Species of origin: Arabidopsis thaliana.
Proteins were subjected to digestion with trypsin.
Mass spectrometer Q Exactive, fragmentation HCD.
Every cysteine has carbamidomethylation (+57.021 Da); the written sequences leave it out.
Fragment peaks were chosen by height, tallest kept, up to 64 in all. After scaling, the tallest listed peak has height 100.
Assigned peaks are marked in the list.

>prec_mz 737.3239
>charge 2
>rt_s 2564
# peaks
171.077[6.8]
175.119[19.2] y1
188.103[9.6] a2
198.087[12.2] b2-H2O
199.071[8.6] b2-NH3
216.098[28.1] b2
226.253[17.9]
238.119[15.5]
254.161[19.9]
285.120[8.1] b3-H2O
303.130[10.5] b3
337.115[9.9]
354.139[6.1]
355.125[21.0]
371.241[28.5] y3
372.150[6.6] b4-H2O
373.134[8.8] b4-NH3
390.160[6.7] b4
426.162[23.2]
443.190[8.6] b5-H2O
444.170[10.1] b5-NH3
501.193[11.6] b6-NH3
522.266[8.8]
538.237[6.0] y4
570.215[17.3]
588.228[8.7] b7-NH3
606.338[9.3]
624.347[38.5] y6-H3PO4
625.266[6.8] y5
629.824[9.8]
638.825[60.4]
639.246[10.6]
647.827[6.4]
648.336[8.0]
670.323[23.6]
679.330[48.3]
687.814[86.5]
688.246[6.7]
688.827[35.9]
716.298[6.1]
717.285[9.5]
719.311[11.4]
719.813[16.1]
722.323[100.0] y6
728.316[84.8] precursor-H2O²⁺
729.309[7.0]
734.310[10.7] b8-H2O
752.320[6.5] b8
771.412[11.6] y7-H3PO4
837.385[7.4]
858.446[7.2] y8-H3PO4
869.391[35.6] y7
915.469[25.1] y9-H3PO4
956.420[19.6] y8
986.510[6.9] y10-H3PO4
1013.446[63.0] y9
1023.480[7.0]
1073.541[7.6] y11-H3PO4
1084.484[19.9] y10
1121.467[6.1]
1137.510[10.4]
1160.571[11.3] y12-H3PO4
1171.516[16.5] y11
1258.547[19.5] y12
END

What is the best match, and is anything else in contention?
#1 QSSSAGSFPSS[Phospho]PVR [0.95]

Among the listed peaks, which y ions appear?
y1, y3, y4, y5, y6, y7, y8, y9, y10, y11 and y12.

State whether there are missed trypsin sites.
Missed sites: 0.

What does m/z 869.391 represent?
That peak, m/z 869.391, is y7: the last 7 residues (FPSSPVR), charge 1+.

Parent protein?
Phosphatidylinositol-3-phosphatase myotubularin-1 (MTM1, F4J3T8), residues 506 to 519 (shared; other genes: 1).